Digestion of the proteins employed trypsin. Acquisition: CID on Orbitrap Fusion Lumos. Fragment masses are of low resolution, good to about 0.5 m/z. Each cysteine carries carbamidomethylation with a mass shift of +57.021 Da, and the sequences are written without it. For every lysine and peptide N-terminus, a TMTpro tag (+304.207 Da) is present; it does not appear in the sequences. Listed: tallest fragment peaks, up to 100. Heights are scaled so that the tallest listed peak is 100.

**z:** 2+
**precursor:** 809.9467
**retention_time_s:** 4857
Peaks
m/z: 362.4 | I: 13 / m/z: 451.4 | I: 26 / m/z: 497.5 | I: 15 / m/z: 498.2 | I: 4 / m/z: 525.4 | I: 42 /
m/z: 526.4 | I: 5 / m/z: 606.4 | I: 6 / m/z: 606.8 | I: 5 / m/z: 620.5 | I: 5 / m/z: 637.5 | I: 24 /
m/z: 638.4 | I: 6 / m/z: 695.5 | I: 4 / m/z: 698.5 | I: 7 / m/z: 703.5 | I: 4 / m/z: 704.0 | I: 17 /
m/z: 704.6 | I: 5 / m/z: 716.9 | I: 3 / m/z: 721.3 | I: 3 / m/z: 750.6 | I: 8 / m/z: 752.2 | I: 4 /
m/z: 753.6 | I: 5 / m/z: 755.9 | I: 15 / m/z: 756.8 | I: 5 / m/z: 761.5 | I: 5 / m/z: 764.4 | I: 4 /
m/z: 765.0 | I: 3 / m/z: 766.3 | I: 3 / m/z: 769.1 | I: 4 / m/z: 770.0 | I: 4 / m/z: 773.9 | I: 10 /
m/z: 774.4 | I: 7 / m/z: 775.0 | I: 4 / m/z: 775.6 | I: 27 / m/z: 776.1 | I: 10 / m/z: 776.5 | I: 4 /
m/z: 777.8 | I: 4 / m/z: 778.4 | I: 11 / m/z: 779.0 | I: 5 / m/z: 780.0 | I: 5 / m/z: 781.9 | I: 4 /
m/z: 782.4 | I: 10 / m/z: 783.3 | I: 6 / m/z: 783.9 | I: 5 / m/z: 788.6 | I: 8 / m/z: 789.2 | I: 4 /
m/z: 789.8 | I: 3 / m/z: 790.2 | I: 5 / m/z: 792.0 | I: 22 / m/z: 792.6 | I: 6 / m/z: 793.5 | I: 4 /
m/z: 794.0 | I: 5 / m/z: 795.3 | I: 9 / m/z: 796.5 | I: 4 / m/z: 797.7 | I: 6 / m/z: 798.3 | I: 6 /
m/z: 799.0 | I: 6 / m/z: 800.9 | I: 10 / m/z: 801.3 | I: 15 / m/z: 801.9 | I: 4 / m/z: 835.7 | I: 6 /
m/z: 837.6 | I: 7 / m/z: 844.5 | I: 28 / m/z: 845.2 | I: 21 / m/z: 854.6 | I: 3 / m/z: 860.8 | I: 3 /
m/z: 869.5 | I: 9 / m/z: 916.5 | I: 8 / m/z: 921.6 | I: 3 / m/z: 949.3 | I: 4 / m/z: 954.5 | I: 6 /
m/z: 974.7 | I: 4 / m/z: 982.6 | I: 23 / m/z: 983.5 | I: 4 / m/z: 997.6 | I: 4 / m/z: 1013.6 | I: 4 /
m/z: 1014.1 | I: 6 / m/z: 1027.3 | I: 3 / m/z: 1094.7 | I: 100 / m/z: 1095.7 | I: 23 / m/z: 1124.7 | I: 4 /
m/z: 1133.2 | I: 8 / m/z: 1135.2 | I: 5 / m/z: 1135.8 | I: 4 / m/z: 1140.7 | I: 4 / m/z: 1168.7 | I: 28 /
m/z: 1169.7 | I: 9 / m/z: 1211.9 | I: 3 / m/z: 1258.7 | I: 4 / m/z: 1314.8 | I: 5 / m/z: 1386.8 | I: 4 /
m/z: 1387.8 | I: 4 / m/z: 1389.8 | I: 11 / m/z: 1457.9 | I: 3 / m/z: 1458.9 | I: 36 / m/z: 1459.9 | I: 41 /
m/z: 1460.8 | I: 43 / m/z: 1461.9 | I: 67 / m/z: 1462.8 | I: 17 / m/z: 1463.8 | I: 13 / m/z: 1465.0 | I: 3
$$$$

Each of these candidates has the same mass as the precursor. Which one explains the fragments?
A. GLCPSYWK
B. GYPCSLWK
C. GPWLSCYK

Option B. Compare the matched b and y ions: 6 for A, 12 for B and 6 for C.

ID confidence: 0.99
Peak identities:
362.4 → b1
451.4 → y1
497.5 → a2
525.4 → b2
526.4 → b2 M+1
637.5 → y2
638.4 → y2 M+1
750.6 → y3
764.4 → b4-H2O
782.4 → b4
783.3 → b4 M+1
801.3 → precursor-H2O^2+
837.6 → y4
869.5 → b5
982.6 → b6
983.5 → b6 M+1
997.6 → y5
1094.7 → y6
1095.7 → y6 M+1
1140.7 → a7
1168.7 → b7
1169.7 → b7 M+1